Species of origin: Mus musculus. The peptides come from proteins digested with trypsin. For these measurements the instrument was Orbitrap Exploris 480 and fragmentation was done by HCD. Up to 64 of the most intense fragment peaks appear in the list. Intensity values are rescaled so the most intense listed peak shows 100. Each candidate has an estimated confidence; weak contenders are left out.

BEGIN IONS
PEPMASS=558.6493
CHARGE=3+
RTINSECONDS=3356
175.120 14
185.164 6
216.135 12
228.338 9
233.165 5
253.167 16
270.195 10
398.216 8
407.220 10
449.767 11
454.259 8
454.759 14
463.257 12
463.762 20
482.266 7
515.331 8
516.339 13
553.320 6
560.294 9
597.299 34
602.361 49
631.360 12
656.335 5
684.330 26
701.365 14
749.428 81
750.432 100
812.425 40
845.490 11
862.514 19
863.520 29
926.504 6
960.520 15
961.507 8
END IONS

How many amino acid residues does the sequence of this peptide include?
14 residues.

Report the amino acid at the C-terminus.
Residue: arginine (R).

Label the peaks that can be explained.
749.43: y6+ | 602.36: y5+ | 812.43: b7+ | 597.30: b5+ | 684.33: b6+ | 862.51: y7+ | 253.17: b2-NH3+ | 175.12: y1+ | 463.26: b8++ | 216.14: internal-SK | 845.49: y7-NH3+ | 270.20: b2+ | 515.33: y4+ | 656.34: a6+

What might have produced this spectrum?
LRPDDSKIFSLQVR
Confidence: very high
Not ruled out: nothing close

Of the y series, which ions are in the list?
y1, y4, y5, y6 and y7.

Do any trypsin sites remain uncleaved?
1; cleavage was missed after K7.

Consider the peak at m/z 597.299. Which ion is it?
The m/z 597.299 peak is b5+, meaning the first 5 residues (LRPDD), charge 1+.